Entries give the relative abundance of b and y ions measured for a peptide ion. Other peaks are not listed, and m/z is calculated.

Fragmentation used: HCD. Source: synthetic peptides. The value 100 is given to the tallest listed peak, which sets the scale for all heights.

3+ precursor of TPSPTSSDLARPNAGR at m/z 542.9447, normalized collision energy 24
BEGIN PEAKS
199.108 ... 28 b2
286.140 ... 13 b3
427.751 ... 15 y8^2
485.265 ... 2 y9^2
514.273 ... 2 y5
528.781 ... 5 y10^2
572.297 ... 10 y11^2
622.821 ... 16 y12^2
671.347 ... 100 y13^2
714.863 ... 85 y14^2
763.390 ... 7 y15^2
773.331 ... 4 b8
END PEAKS

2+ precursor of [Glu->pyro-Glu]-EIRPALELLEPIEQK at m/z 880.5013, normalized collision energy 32
BEGIN PEAKS
147.113 ... 20 y1
275.171 ... 33 y2
381.224 ... 14 b3
396.224 ... 2 b7^2
404.214 ... 25 y3
452.766 ... 9 b8^2
509.308 ... 10 b9^2
517.298 ... 4 y4
549.314 ... 2 b5
573.830 ... 4 b10^2
614.351 ... 66 y5
662.398 ... 5 b6
743.393 ... 7 y6
791.441 ... 24 b7
856.477 ... 3 y7
904.525 ... 28 b8
969.562 ... 3 y8
1017.609 ... 24 b9
1098.604 ... 2 y9
1146.652 ... 100 b10
1243.704 ... 2 b11
1356.789 ... 17 b12
1379.778 ... 2 y12
1485.831 ... 28 b13
1613.890 ... 5 b14
END PEAKS

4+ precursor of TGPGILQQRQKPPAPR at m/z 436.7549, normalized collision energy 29
BEGIN PEAKS
159.076 ... 15 b2
175.119 ... 3 y1
220.634 ... 2 y4^2
269.161 ... 32 y5^2
272.172 ... 5 y2
343.209 ... 3 y3
397.238 ... 100 y7^2
440.262 ... 46 y4
475.288 ... 2 y8^2
477.956 ... 8 y12^3
491.616 ... 1 b14^3
496.963 ... 51 y13^3
523.967 ... 3 b15^3
529.314 ... 64 y14^3
537.314 ... 35 y5
539.319 ... 7 b6
548.322 ... 21 y15^3
603.347 ... 17 y10^2
604.349 ... 3 b11^2
659.889 ... 32 y11^2
665.409 ... 2 y6
716.431 ... 6 y12^2
736.920 ... 2 b14^2
744.942 ... 26 y13^2
793.468 ... 2 y7
END PEAKS

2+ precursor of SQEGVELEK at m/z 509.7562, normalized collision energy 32
BEGIN PEAKS
147.113 ... 16 y1
216.098 ... 85 b2
276.155 ... 21 y2
345.140 ... 8 b3
389.239 ... 29 y3
402.162 ... 2 b4
501.230 ... 6 b5
518.282 ... 27 y4
617.350 ... 9 y5
674.372 ... 59 y6
803.415 ... 100 y7
END PEAKS

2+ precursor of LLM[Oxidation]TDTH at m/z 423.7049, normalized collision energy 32
BEGIN PEAKS
156.077 ... 100 y1
227.175 ... 25 b2
257.124 ... 84 y2
310.621 ... 4 y5^2
367.163 ... 16 y6^2
372.151 ... 26 y3
374.211 ... 3 b3
473.199 ... 58 y4
620.234 ... 85 y5
733.319 ... 24 y6
END PEAKS

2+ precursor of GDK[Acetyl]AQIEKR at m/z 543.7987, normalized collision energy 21
BEGIN PEAKS
175.119 ... 12 y1
303.214 ... 41 y2
343.161 ... 22 b3
414.198 ... 10 b4
432.257 ... 12 y3
457.775 ... 100 y7^2
542.257 ... 7 b5
545.341 ... 14 y4
655.341 ... 8 b6
673.399 ... 19 y5
744.436 ... 26 y6
784.384 ... 19 b7
END PEAKS

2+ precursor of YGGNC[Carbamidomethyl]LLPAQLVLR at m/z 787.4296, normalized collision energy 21
BEGIN PEAKS
175.119 ... 4 y1
288.203 ... 4 y2
387.271 ... 3 y3
392.156 ... 5 b4
500.355 ... 3 y4
552.187 ... 3 b5
628.414 ... 1 y5
665.271 ... 8 b6
677.387 ... 2 y12^2
699.451 ... 2 y6
705.898 ... 2 y13^2
778.355 ... 28 b7
796.504 ... 100 y7
909.588 ... 26 y8
946.445 ... 1 b9
1022.672 ... 9 y9
1074.504 ... 2 b10
1182.703 ... 4 y10
1399.740 ... 2 b13
END PEAKS

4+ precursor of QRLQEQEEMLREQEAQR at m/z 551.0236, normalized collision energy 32
BEGIN PEAKS
175.119 ... 13 y1
263.658 ... 7 b4^2
285.167 ... 11 b2
303.178 ... 4 y2
328.180 ... 10 b5^2
374.215 ... 15 y3
392.209 ... 4 b6^2
398.251 ... 15 b3
456.730 ... 4 b7^2
458.733 ... 18 y7^2
503.257 ... 8 y4
515.275 ... 38 y8^2
521.252 ... 1 b8^2
526.310 ... 27 b4
580.796 ... 71 y9^2
631.316 ... 5 y5
645.317 ... 100 y10^2
655.352 ... 31 b5
691.676 ... 3 y16^3
709.838 ... 99 y11^2
760.358 ... 6 y6
773.868 ... 23 y12^2
783.411 ... 9 b6
838.389 ... 10 y13^2
902.418 ... 1 y14^2
912.453 ... 3 b7
END PEAKS

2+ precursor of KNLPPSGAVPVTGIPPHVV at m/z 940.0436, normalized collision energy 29
BEGIN PEAKS
118.086 ... 1 y1
354.214 ... 7 y3
356.229 ... 13 b3
451.266 ... 7 y4
453.282 ... 3 b4
548.319 ... 100 y5
637.367 ... 2 b6
714.914 ... 3 b15^2
762.433 ... 42 y16^2
765.425 ... 3 b8
819.472 ... 5 y8
831.970 ... 11 b17^2
864.494 ... 14 b9
881.504 ... 10 b18^2
1015.594 ... 9 y10
1218.684 ... 4 b13
1242.720 ... 2 y13
1331.768 ... 21 b14
1426.805 ... 4 y15
1523.858 ... 4 y16
END PEAKS

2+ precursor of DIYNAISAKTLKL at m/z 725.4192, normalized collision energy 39
BEGIN PEAKS
132.102 ... 5 y1
229.118 ... 100 b2
260.197 ... 73 y2
373.281 ... 14 y3
392.182 ... 27 b3
474.329 ... 23 y4
506.225 ... 18 b4
577.262 ... 50 b5
602.424 ... 23 y5
673.461 ... 14 y6
760.493 ... 45 y7
873.577 ... 18 y8
944.614 ... 14 y9
1058.657 ... 14 y10
END PEAKS

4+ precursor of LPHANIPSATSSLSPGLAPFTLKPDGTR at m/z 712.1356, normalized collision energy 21
BEGIN PEAKS
333.188 ... 2 y3
451.248 ... 2 b9^2
490.609 ... 28 y14^3
501.772 ... 6 b10^2
519.619 ... 12 y15^3
533.283 ... 2 b5
545.288 ... 3 b11^2
566.311 ... 4 y10^2
588.804 ... 8 b12^2
601.830 ... 4 y11^2
645.346 ... 11 b13^2
646.367 ... 7 b6
649.018 ... 1 y19^3
658.372 ... 2 y12^2
686.883 ... 7 y13^2
688.862 ... 29 b14^2
734.058 ... 2 y22^3
735.409 ... 100 y14^2
737.388 ... 1 b15^2
778.925 ... 52 y15^2
835.467 ... 8 y16^2
878.983 ... 6 y17^2
901.489 ... 2 b9
922.499 ... 4 y18^2
973.023 ... 2 y19^2
1002.537 ... 2 b10
1131.616 ... 2 y10
1176.601 ... 2 b12
1289.685 ... 2 b13
1376.717 ... 2 b14
END PEAKS

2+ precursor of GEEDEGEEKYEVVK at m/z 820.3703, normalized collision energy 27
BEGIN PEAKS
147.113 ... 62 y1
187.071 ... 39 b2
246.181 ... 56 y2
316.114 ... 17 b3
345.250 ... 26 y3
431.141 ... 22 b4
474.292 ... 13 y4
540.782 ... 12 y9^2
560.183 ... 22 b5
605.304 ... 63 y10^2
617.205 ... 4 b6
637.356 ... 25 y5
648.249 ... 15 b11^2
662.817 ... 51 y11^2
697.783 ... 14 b12^2
727.338 ... 100 y12^2
746.247 ... 10 b7
747.318 ... 9 b13^2
765.451 ... 24 y6
791.860 ... 9 y13^2
875.290 ... 14 b8
894.493 ... 30 y7
1003.385 ... 8 b9
1023.536 ... 15 y8
1080.557 ... 77 y9
1209.600 ... 25 y10
1295.491 ... 32 b11
1324.627 ... 22 y11
1394.559 ... 56 b12
1453.669 ... 9 y12
1493.628 ... 42 b13
END PEAKS

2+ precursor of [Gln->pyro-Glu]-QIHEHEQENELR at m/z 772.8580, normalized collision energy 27
BEGIN PEAKS
175.119 ... 29 y1
288.203 ... 61 y2
362.182 ... 70 b3
417.246 ... 9 y3
491.225 ... 88 b4
527.749 ... 8 y8^2
531.289 ... 20 y4
592.271 ... 19 y9^2
628.284 ... 36 b5
629.260 ... 12 b10^2
660.331 ... 14 y5
660.800 ... 82 y10^2
757.326 ... 34 b6
788.390 ... 37 y6
885.385 ... 12 b7
917.432 ... 62 y7
1014.428 ... 15 b8
1054.491 ... 100 y8
1128.470 ... 7 b9
1183.534 ... 44 y9
1257.513 ... 33 b10
1370.597 ... 15 b11
END PEAKS

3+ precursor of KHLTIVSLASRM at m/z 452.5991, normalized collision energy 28
BEGIN PEAKS
150.058 ... 10 y1
232.618 ... 3 y4^2
266.161 ... 4 b2
289.160 ... 6 y5^2
297.192 ... 4 b5^2
306.159 ... 6 y2
332.676 ... 3 y6^2
346.726 ... 10 b6^2
379.245 ... 5 b3
390.242 ... 6 b7^2
393.191 ... 30 y3
446.784 ... 3 b8^2
464.229 ... 100 y4
480.293 ... 11 b4
577.313 ... 34 y5
593.377 ... 35 b5
614.348 ... 2 y11^2
664.345 ... 91 y6
692.445 ... 9 b6
763.413 ... 9 y7
779.477 ... 12 b7
892.561 ... 2 b8
END PEAKS